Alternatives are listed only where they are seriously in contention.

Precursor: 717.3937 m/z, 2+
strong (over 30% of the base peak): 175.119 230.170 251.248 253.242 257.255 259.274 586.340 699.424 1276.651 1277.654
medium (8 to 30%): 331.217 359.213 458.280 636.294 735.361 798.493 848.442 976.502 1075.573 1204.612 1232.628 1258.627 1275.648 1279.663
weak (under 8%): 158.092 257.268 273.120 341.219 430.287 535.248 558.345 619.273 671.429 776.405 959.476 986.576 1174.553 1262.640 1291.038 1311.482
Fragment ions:
| m/z | ion |
|---|---|
| 175.119 | y1 +R |
| 535.248 | y5 |
| 636.294 | y6 +T |
| 735.361 | y7 +V |
| 848.442 | y8 +L |
| 976.502 | y9 +Q |
| 1075.573 | y10 +V |
| 359.213 | b1 +(+229.16)-E |
| 458.280 | b2 +V |
| 586.340 | b3 +Q |
| 699.424 | b4 +L |
| 798.493 | b5 +V |
| 986.576 | b7 +TS |
| 158.092 | y1-NH3 |
| 273.120 | y2-NH3 |
| 619.273 | y6-NH3 |
| 959.476 | y9-NH3 |
| 331.217 | a1 |
| 430.287 | a2 |
| 558.345 | a3 |
| 671.429 | a4 |
| 341.219 | internal VQL |
| 230.170 | whole tag |
Candidate peptides:
1. (+229.16)-EVQLVTSGTDR: high, 99%
Elemental formula: C57[13C]4H105N16[15N]O22
Mass error: +0.3 ppm
Measured neutral mass: 1432.773 Da
Order not shown by the fragments: G8-D10

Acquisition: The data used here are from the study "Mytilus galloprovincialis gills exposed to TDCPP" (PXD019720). Origin (species): Mytilus galloprovincialis. Conditions of this sample: run type: fraction series; material: gills; mixed conditions: control, solvent control (acetone) and TDCPP 10 µg/L at 7 and 28 days; extract: high pH reversed-phase peptide fraction; fraction: fraction 3. The digesting enzyme was trypsin. The data come from LTQ Orbitrap Elite.